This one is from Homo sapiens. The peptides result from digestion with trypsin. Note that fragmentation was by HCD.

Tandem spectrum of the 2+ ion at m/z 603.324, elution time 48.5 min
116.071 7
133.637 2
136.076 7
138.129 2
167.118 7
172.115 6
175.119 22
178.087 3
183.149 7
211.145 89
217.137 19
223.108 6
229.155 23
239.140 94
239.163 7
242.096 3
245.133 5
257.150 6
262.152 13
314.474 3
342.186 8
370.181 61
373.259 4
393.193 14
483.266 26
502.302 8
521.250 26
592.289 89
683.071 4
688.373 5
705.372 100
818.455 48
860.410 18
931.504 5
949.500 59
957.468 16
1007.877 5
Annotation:
y1	175.119
y2	262.152
y3	393.193
y4	521.250
y5	592.289
y6	705.372
y7	818.455
y8	949.500
b2	257.150
b2-18	239.140
b3-18	370.181
b4-18	483.266
a1	116.071
a2	229.155
int LM-28	217.137
int LM	245.133
Proposed peptides:
  (+42.01)-TLMLLAQMSR, very strong
Modified residues: acetylation on the N-terminus; Molecular formula: C51H92N14O15S2; Species: Homo sapiens; Precursor neutral mass: 1204.633 Da